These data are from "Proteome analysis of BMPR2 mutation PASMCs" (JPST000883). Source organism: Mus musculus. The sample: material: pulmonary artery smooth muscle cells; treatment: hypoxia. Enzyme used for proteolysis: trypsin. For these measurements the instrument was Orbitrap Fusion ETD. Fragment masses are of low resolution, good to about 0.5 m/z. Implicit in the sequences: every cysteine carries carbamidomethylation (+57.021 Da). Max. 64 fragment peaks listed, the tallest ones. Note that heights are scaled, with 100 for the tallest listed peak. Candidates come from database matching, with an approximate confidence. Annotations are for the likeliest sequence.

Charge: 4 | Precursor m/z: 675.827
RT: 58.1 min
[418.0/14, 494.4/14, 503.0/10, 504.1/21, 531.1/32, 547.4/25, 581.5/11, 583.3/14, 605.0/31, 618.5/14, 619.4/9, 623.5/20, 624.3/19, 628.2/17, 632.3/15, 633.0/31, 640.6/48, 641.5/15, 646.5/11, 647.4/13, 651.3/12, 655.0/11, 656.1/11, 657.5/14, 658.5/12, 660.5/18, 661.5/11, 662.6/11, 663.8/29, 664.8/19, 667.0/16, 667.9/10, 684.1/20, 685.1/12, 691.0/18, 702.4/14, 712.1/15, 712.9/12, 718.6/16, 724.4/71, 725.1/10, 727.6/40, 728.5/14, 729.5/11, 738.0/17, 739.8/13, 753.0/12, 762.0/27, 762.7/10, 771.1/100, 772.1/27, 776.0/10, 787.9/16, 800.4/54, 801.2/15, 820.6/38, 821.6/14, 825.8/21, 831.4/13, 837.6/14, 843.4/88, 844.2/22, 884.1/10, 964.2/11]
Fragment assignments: 605.0 -> y11++, 640.6 -> y12++ +A, 684.1 -> y13++ +S, 727.6 -> y14++ +S, 771.1 -> y15++ +S, 820.6 -> y16++ +V, 964.2 -> y19++ +SSL, 724.4 -> y21+++ +DQ, 800.4 -> y23+++ +DI, 418.0 -> b3 +[+42.0106]-MED, 531.1 -> b4 +I, 843.4 -> y24+++ or b7-H2O
Interpretation: [+42.0106]-MEDIDQSSLVSSSADSPPRPPPAFK 0.99
Elemental formula: C116H182N30O42S; Share of listed intensity explained: 41%; Bond coverage: 10 of 24; From protein: Reticulon-4 (Rtn4, Q99P72); Protein positions: 1-25; Observed mass: 2699.279 Da